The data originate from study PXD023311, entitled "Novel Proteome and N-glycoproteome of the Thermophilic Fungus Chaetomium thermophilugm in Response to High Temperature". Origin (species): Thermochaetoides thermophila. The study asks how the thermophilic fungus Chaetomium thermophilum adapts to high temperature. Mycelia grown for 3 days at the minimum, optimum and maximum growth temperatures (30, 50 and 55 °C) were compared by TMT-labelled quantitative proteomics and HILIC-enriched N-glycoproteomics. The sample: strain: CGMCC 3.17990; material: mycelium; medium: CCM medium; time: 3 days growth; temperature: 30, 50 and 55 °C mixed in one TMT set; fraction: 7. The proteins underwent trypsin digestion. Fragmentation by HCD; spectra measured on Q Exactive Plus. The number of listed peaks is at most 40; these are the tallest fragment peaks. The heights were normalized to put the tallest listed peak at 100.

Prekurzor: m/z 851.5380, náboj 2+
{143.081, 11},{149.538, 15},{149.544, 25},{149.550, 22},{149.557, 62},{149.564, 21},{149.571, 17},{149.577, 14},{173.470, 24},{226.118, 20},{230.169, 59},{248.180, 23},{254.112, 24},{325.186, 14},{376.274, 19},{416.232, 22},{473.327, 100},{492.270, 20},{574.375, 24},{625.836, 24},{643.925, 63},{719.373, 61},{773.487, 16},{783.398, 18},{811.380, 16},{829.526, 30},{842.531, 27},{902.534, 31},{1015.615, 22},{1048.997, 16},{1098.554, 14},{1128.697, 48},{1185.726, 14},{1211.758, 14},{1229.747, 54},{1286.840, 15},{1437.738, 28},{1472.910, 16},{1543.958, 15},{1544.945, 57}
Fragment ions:
| m/z | ion |
|---|---|
| 473.327 | y2 |
| 643.925 | y7 2+ |
| 230.169 | cleaved tag |
| 1229.747 | b7 |
| 1128.697 | b6 |
| 902.534 | b4 |
| 842.531 | p-H2O 2+ |
| 574.375 | y3 |
| 1015.615 | b5 |
| 416.232 | b2 |
| 376.274 | y1 |
| 773.487 | b3 |
| 1286.840 | y7 |
Likeliest peptide: [TMT6plex]-ADK[TMT6plex]ELLTPK[TMT6plex] (0.99)
Modifications: a TMT 6/10/11-plex tag on the N-terminus, a TMT 6/10/11-plex tag on K3 and a TMT 6/10/11-plex tag on K9 | Chemical formula: C69[13C]12H139N14[15N]3O21 | Theoretical neutral mass: 1701.0645 Da | Intensity explained: 44% | Backbone bonds with an ion: 7 of 8 | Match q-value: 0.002 | Precursor neutral mass: 1701.061 Da | Specificity: one end was not made by the enzyme